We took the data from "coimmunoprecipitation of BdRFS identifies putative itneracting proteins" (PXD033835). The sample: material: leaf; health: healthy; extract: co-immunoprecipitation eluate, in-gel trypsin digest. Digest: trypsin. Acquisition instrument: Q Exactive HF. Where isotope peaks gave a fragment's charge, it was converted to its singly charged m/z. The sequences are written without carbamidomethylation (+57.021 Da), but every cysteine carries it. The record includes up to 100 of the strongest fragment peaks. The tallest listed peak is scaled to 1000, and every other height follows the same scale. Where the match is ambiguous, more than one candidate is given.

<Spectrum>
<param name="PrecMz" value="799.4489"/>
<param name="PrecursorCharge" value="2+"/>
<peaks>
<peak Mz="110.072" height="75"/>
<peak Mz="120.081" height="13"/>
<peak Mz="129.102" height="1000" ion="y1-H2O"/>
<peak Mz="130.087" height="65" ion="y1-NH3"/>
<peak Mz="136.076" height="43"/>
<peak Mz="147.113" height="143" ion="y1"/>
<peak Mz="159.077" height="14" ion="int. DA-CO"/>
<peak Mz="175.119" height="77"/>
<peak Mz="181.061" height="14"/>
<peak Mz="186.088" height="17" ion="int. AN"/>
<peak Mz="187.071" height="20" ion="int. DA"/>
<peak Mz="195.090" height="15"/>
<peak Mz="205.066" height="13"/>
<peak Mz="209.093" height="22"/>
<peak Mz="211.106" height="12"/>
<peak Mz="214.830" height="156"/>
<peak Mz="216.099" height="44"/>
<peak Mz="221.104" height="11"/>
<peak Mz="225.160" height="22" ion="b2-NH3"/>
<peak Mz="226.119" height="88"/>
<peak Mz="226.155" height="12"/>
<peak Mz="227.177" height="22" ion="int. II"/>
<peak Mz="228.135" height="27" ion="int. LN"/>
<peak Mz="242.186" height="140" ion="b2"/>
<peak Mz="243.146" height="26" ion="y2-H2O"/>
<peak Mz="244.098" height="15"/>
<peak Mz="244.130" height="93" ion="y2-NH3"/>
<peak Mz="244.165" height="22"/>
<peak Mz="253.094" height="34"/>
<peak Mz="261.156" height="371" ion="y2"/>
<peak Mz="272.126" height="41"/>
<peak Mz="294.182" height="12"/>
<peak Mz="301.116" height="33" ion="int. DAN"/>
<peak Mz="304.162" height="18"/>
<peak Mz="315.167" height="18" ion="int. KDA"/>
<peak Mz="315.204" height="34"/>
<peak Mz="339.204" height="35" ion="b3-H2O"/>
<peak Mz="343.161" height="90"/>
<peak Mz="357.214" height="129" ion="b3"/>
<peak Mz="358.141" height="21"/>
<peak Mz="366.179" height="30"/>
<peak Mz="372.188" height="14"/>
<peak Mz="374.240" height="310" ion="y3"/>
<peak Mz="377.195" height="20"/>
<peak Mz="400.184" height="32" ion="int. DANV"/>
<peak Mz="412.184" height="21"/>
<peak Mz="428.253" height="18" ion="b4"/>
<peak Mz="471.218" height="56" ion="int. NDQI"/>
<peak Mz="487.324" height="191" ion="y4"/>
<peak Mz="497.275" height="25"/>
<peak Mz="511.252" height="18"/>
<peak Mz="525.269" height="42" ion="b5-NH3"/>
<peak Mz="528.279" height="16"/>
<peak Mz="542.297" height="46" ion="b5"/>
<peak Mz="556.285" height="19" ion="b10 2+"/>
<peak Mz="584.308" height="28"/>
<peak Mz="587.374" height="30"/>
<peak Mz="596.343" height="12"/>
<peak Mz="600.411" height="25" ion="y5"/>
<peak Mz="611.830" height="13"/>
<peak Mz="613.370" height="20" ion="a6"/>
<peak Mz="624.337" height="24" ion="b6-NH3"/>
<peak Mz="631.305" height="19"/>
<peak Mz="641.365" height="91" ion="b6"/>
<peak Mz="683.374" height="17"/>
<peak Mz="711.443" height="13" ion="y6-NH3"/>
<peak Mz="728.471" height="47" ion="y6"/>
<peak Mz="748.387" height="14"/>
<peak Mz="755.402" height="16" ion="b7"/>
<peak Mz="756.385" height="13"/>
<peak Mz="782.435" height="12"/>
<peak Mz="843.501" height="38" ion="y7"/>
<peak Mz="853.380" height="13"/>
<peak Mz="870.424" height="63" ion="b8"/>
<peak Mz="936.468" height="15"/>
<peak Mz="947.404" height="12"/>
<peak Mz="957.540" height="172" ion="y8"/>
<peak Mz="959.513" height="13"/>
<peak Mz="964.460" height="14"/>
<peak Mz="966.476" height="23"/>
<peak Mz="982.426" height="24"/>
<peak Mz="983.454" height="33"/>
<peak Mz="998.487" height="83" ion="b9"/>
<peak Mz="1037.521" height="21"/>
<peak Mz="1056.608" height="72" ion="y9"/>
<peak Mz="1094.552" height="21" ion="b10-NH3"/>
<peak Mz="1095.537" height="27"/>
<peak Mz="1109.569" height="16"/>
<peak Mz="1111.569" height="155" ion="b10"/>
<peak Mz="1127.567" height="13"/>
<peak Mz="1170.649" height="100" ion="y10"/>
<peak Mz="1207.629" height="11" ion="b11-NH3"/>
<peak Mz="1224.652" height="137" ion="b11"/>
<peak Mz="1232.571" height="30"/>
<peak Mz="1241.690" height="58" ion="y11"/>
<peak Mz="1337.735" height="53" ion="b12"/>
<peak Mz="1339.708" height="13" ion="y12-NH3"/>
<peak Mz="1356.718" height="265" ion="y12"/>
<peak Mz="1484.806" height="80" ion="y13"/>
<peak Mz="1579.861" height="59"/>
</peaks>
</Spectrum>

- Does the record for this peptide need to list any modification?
  No, there is none to report.

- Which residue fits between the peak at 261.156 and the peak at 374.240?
  Measured gap 113.084 versus residue mass 113.084: a match to leucine or isoleucine (L/I).

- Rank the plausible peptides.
  LKDANVNDQIILNK, very high

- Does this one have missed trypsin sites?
  Uncut after K2; total 1.

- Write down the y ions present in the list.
  y1, y2, y3, y4, y5, y6, y7, y8, y9, y10, y11, y12 and y13.

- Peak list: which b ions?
  b2, b3, b4, b5, b6, b7, b8, b9, b10, b11 and b12.

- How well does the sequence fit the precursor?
  Against the calculated m/z of 799.4490, the error is -0.2 ppm.